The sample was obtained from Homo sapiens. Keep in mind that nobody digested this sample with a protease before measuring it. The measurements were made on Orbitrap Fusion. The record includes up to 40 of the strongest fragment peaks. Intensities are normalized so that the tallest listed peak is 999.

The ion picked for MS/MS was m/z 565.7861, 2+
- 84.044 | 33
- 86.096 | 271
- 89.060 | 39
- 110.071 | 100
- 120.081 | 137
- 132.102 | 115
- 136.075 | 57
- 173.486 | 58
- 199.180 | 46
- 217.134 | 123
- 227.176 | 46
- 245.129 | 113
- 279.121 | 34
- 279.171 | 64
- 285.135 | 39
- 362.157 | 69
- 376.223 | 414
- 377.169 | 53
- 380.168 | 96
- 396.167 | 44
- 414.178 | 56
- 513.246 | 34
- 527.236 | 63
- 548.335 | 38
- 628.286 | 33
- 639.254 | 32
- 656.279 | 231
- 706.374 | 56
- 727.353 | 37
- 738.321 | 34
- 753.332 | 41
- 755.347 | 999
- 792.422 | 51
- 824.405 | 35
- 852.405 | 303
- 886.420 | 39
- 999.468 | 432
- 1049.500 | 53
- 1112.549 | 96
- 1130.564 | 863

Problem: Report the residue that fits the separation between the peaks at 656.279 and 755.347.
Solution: The match is valine (V): gap 99.068, residue mass 99.068.

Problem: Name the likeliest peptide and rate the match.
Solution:
1) NQHFEVPFI [0.99]

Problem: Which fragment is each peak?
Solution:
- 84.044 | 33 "imm E-H2O"
- 86.096 | 271 "imm L/I"
- 89.060 | 39 "n/a"
- 110.071 | 100 "imm H"
- 120.081 | 137 "imm F"
- 132.102 | 115 "y1"
- 136.075 | 57 "n/a"
- 173.486 | 58 "n/a"
- 199.180 | 46 "n/a"
- 217.134 | 123 "PF-CO internal"
- 227.176 | 46 "n/a"
- 245.129 | 113 "PF internal"
- 279.121 | 34 "n/a"
- 279.171 | 64 "y2"
- 285.135 | 39 "HF internal"
- 362.157 | 69 "b3-H2O"
- 376.223 | 414 "y3"
- 377.169 | 53 "n/a"
- 380.168 | 96 "b3"
- 396.167 | 44 "HFE-H2O internal"
- 414.178 | 56 "HFE internal"
- 513.246 | 34 "HFEV internal"
- 527.236 | 63 "b4"
- 548.335 | 38 "n/a"
- 628.286 | 33 "a5"
- 639.254 | 32 "b5-NH3"
- 656.279 | 231 "b5"
- 706.374 | 56 "n/a"
- 727.353 | 37 "a6"
- 738.321 | 34 "b6-NH3"
- 753.332 | 41 "n/a"
- 755.347 | 999 "b6"
- 792.422 | 51 "n/a"
- 824.405 | 35 "a7"
- 852.405 | 303 "b7"
- 886.420 | 39 "n/a"
- 999.468 | 432 "b8"
- 1049.500 | 53 "n/a"
- 1112.549 | 96 "n/a"
- 1130.564 | 863 "precursor"

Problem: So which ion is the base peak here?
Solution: Ion: b6. m/z: 755.347. Corresponds to the first 6 residues (NQHFEV), charge 1+.

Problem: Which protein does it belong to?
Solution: Transcription elongation factor SPT6 (SUPT6H, Q7KZ85), residues 368 to 376.

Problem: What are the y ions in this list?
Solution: y1, y2 and y3.